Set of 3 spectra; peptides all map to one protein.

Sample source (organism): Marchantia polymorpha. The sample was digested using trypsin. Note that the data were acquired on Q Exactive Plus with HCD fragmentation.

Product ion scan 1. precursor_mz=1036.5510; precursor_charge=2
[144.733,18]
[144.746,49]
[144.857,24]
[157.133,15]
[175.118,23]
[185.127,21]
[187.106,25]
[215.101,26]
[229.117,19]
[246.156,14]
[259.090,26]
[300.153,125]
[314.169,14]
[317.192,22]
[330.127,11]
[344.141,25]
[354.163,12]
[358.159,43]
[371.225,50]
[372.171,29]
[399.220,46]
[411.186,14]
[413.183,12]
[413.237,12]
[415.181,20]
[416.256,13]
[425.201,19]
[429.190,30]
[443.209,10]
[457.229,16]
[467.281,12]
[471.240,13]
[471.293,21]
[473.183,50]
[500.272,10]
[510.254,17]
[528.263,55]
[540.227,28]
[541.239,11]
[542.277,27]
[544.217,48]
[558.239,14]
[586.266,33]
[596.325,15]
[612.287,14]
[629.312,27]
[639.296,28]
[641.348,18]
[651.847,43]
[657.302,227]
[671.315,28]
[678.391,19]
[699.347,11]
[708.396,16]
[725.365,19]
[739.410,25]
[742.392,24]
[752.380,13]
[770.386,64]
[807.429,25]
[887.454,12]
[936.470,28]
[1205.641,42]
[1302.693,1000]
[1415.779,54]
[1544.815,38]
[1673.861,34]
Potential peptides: {"ALDVEEIPGIVEEYVVAAR": "99%"}
Interpreted peaks:
157.133 → a2
175.118 → y1
185.127 → b2
187.106 → internal DV-CO
215.101 → internal DV
229.117 → internal LD
246.156 → y2
259.090 → internal EE
300.153 → b3
317.192 → y3
344.141 → internal DVE
354.163 → internal EEI-H2O
358.159 → internal VEE
371.225 → a4
372.171 → internal EEI
399.220 → b4
416.256 → y4
457.229 → internal LDVE
471.240 → internal VEEI
473.183 → internal DVEE
510.254 → b5-H2O
528.263 → b5
629.312 → a6
639.296 → b6-H2O
651.847 → y12 2+
657.302 → b6
678.391 → y6
708.396 → y13 2+
742.392 → a7
752.380 → b7-H2O
770.386 → b7
807.429 → y7
936.470 → y8
1205.641 → y11
1302.693 → y12
1415.779 → y13
1544.815 → y14
1673.861 → y15

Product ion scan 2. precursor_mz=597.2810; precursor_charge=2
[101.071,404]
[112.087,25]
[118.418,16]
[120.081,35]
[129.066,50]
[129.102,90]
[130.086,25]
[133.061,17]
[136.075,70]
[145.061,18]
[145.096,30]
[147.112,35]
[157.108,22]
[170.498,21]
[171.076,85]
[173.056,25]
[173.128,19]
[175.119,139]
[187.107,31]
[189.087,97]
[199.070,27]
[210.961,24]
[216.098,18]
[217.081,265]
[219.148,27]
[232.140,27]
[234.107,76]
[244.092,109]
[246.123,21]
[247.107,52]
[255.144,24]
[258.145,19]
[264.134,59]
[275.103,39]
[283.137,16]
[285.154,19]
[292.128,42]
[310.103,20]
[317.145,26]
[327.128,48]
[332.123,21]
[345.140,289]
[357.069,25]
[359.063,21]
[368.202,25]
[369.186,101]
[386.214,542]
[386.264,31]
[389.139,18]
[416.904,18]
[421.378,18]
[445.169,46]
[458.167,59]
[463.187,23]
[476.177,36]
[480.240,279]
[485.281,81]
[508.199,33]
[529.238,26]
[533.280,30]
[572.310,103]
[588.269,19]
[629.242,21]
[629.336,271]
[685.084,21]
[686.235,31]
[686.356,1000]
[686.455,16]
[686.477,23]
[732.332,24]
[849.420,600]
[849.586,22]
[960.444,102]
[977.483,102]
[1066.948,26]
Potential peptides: {"TDQYGGSVPNR": "99%"}
Interpreted peaks:
101.071 → imm(Q)
112.087 → imm(R-NH3)
136.075 → imm(Y)
145.061 → internal GS
157.108 → y1-H2O
175.119 → y1
187.107 → internal SV
189.087 → a2
199.070 → b2-H2O
216.098 → internal DQ-CO
217.081 → b2
244.092 → internal DQ
264.134 → internal QY-CO
292.128 → internal QY
317.145 → a3
327.128 → b3-H2O
345.140 → b3
368.202 → y3-H2O
369.186 → y3-NH3
386.214 → y3
480.240 → y9-H2O 2+
485.281 → y4
508.199 → b4
572.310 → y5
588.269 → precursor-H2O 2+
629.336 → y6
686.356 → y7
849.420 → y8
960.444 → y9-NH3
977.483 → y9

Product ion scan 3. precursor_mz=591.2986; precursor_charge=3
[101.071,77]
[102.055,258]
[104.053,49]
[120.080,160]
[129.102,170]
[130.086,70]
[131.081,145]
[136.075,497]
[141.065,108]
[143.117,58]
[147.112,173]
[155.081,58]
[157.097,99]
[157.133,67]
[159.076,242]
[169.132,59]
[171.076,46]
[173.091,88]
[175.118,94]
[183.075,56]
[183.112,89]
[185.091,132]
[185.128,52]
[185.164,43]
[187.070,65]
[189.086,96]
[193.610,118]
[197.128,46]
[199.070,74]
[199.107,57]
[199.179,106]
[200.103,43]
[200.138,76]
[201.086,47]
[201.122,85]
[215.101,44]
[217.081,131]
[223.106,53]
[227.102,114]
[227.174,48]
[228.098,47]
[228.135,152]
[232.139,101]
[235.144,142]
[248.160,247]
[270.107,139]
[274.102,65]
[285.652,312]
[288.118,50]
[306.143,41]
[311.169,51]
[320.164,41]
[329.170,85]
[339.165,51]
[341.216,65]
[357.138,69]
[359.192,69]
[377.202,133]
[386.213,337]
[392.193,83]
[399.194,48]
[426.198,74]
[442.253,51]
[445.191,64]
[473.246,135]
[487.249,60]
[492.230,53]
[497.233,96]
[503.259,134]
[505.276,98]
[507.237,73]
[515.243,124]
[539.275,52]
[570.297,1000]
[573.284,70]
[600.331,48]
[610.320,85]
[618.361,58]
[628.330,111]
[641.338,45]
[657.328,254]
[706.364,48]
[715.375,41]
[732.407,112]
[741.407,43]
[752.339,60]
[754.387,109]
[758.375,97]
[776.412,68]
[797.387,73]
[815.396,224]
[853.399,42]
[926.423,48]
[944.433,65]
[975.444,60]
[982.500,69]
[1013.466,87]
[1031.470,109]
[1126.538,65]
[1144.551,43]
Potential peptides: {"ASEGGLILSEGTSPSPGGR": "99%"}
Interpreted peaks:
102.055 → imm(E)
131.081 → a2
141.065 → b2-H2O
155.081 → internal PG
157.097 → internal SP-CO
159.076 → b2
171.076 → internal TS-H2O
175.118 → y1
183.112 → internal LS-H2O
185.091 → internal SP
187.070 → internal EG
189.086 → internal TS
193.610 → y4 2+
199.070 → internal SE-H2O
199.179 → internal LI-CO
201.122 → internal LS
217.081 → internal SE
227.174 → internal LI
228.135 → internal GGL
232.139 → y2
270.107 → b3-H2O
274.102 → internal SEG
285.652 → y6 2+
288.118 → b3
320.164 → y7-H2O 2+
329.170 → y7 2+
339.165 → internal PSPG
341.216 → internal GGLI
386.213 → y4
399.194 → y9-H2O 2+
473.246 → y5
487.249 → a6
497.233 → b6-H2O
507.237 → y11-H2O 2+
515.243 → b6
570.297 → y6
600.331 → a7
610.320 → b7-H2O
628.330 → b7
657.328 → y7
741.407 → b8
758.375 → y8
797.387 → y9-H2O
815.396 → y9
926.423 → y10-H2O
944.433 → y10
1013.466 → y11-H2O
1031.470 → y11
1126.538 → y12-H2O
1144.551 → y12

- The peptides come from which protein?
  NADH:flavin oxidoreductase/NADH oxidase N-terminal domain-containing protein (Mp_5g09670, A0AAF6BGP0).

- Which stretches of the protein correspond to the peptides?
  ASEGGLILSEGTSPSPGGR (50-68), ALDVEEIPGIVEEYVVAAR (148-166), TDQYGGSVPNR (198-208).

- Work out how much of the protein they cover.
  13% of the sequence (49 out of 386 residues).